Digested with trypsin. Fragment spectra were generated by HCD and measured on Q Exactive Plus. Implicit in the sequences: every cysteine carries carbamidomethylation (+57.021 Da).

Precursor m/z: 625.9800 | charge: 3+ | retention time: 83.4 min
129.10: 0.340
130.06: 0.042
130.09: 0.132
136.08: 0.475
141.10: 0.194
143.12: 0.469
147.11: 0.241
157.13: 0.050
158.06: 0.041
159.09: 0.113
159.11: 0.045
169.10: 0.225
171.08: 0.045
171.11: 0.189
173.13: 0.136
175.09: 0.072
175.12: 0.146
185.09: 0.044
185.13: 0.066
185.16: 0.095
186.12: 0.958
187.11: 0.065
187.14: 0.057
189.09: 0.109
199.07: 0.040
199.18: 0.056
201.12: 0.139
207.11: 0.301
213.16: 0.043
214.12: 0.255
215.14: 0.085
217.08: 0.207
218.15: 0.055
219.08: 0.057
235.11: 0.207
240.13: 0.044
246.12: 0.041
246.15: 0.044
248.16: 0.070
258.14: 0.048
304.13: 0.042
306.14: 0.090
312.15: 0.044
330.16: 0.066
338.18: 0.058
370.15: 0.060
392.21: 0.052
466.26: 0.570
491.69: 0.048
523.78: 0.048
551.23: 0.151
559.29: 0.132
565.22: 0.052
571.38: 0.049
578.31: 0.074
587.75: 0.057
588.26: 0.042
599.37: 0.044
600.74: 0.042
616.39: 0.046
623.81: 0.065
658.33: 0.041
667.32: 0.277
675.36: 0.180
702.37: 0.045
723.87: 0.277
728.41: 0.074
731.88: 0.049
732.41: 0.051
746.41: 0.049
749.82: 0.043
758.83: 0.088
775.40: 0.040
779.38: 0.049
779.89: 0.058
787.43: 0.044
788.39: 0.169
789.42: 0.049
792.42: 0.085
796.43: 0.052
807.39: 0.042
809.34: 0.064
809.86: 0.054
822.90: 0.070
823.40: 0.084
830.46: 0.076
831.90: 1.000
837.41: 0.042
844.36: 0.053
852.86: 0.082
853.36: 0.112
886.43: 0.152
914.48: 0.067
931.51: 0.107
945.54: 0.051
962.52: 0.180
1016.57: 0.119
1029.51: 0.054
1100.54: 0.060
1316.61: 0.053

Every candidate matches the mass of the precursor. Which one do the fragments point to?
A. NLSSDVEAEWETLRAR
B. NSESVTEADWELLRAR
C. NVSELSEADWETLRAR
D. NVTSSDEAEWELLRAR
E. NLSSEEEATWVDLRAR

C, that is, NVSELSEADWETLRAR. The b and y ion matches total 5 for A, 2 for B, 12 for C, 4 for D and 3 for E.

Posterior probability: 99%
Annotation: 159.09 = immonium W, 159.11 = int VS-28, 169.10 = int VS-18, 173.13 = int LS-28, 175.12 = y1, 186.12 = a2, 187.11 = int VS, 187.14 = int TL-28, 189.09 = int SE-28, 199.07 = int SE-18, 201.12 = int LS, 214.12 = b2, 215.14 = int TL, 217.08 = int SE, 246.15 = y2, 312.15 = int SEL-18, 330.16 = int SEL, 466.26 = y7^2, 559.29 = y9^2, 616.39 = y5, 623.81 = y10^2, 667.32 = y11^2, 723.87 = y12^2, 779.38 = y13-18^2, 788.39 = y13^2, 822.90 = y14-18^2, 823.40 = y14-17^2, 831.90 = y14^2, 914.48 = y7-17, 931.51 = y7, 1029.51 = y8-17, 1100.54 = y9-17, 1316.61 = y11-17